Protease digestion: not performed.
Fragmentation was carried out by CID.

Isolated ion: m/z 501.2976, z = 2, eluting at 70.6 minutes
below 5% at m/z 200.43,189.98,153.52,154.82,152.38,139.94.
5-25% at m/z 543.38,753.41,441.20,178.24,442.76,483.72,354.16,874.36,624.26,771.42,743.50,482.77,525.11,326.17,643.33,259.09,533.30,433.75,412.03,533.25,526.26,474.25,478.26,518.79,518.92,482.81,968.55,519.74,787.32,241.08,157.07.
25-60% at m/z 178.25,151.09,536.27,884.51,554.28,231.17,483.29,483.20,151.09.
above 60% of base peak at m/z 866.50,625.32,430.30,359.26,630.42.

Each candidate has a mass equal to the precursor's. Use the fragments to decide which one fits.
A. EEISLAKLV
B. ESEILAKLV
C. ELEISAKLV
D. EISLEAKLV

A - EEISLAKLV. Matched b and y ions by option: 11 for A, 8 for B, 8 for C and 7 for D.

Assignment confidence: 0.99
Labelled peaks: y2 231.17, y3 359.26, y4 430.30, y5 543.38, y6 630.42, y7 743.50, b2 259.09, b6 643.33, b7 771.42, b8 884.51, b8++ 442.76, b2-H2O 241.08, b3-H2O 354.16, b4-H2O 441.20, b5-H2O 554.28, b6-H2O 625.32, b7-H2O 753.41, b8-H2O 866.50, b8-H2O++ 433.75